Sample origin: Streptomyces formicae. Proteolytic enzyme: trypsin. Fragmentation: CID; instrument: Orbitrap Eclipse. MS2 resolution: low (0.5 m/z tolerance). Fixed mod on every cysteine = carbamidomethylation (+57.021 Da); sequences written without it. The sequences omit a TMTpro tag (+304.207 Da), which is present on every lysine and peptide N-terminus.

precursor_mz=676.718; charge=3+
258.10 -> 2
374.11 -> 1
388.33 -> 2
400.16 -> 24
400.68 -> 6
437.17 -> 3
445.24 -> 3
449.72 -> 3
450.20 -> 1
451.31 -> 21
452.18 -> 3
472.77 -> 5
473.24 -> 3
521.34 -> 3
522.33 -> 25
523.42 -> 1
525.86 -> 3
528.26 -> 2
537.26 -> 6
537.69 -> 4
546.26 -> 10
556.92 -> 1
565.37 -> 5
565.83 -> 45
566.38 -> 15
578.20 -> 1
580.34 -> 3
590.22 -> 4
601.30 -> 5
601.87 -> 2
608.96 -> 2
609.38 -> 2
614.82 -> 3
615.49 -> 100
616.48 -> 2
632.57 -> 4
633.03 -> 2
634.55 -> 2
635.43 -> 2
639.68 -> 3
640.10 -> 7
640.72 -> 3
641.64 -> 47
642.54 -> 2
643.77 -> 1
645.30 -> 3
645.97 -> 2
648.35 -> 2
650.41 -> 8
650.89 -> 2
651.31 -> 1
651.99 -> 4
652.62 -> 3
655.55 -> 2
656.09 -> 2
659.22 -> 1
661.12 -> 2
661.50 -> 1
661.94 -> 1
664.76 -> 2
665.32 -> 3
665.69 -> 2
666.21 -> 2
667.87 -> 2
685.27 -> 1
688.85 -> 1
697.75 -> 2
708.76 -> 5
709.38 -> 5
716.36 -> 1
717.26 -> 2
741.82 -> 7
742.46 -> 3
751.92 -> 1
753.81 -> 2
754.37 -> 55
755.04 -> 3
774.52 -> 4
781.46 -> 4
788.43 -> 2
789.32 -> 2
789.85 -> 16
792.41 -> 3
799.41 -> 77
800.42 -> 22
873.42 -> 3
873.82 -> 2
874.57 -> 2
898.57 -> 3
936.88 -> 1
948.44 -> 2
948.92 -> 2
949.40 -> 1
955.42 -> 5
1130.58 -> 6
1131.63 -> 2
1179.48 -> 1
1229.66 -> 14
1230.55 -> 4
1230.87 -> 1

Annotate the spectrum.
b(10)^2	615.49
y(8)	799.41
b(9)^2	565.83
y(8)^2	400.16
y(8)+i	800.42
b(10)	1229.66
y(5)	546.26
b(9)	1130.58
y(10)	955.42
b(5)	774.52
y(8)-H2O	781.46
b(10)+i	1230.55
y(9)^2	449.72
b(6)	873.42
y(9)	898.57
y(4)	445.24
y(6)	645.30
b(14)^2	792.41
y(5)-H2O	528.26
b(9)+i	1131.63

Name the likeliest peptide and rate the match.
ALDGIVAEGVPGVTAQAR
Confidence: 0.99

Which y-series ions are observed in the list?
y4, y5, y6, y8, y9 and y10.

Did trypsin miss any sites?
No missed cleavages.

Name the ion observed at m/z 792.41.
The signal at m/z 792.41 is annotated b(14)^2: the first 14 residues (ALDGIVAEGVPGVT), charge 2+.